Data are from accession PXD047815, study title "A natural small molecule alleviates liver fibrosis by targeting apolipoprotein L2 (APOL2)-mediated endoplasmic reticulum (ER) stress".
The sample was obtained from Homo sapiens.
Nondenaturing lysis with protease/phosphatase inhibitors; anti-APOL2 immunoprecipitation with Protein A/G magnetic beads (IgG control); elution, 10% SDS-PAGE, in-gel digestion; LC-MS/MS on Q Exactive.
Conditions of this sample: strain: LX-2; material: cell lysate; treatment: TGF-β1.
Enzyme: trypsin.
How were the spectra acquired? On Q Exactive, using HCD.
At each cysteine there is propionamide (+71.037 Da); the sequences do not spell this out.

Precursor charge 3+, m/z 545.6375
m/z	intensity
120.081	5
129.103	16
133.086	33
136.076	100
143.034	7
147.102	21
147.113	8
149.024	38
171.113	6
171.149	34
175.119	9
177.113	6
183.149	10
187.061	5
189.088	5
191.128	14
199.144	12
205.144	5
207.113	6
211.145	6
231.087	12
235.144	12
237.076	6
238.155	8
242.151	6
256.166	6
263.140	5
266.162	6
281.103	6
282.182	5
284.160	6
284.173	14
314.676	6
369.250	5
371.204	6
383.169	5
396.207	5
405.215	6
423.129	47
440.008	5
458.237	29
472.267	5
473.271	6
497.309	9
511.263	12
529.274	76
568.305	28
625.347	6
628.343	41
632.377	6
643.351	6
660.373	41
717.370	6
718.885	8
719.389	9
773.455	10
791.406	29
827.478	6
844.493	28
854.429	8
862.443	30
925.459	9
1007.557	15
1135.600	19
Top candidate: [Formyl]-KVIQYLAYVASSHK 65%
Neutral mass: 1633.891 Da
Matched peaks:
120.081	5	n/a
129.103	16	a1
133.086	33	n/a
136.076	100	immonium Y
143.034	7	n/a
147.102	21	n/a
147.113	8	y1
149.024	38	n/a
171.113	6	int VA
171.149	34	n/a
175.119	9	n/a
177.113	6	n/a
183.149	10	n/a
187.061	5	n/a
189.088	5	n/a
191.128	14	n/a
199.144	12	n/a
205.144	5	n/a
207.113	6	n/a
211.145	6	n/a
231.087	12	n/a
235.144	12	int YV-CO
237.076	6	n/a
238.155	8	b2-H2O
242.151	6	int IQ
256.166	6	b2
263.140	5	int YV
266.162	6	y2-H2O
281.103	6	n/a
282.182	5	n/a
284.160	6	n/a
284.173	14	y2
314.676	6	y6^2
369.250	5	b3
371.204	6	y3
383.169	5	int ASSH
396.207	5	y7^2
405.215	6	int IQY
423.129	47	n/a
440.008	5	n/a
458.237	29	y4
472.267	5	n/a
473.271	6	n/a
497.309	9	b4
511.263	12	y5-H2O
529.274	76	y5
568.305	28	n/a
625.347	6	n/a
628.343	41	y6
632.377	6	a5
643.351	6	b5-NH3
660.373	41	b5
717.370	6	n/a
718.885	8	n/a
719.389	9	n/a
773.455	10	b6
791.406	29	y7
827.478	6	n/a
844.493	28	b7
854.429	8	n/a
862.443	30	y8
925.459	9	n/a
1007.557	15	b8
1135.600	19	n/a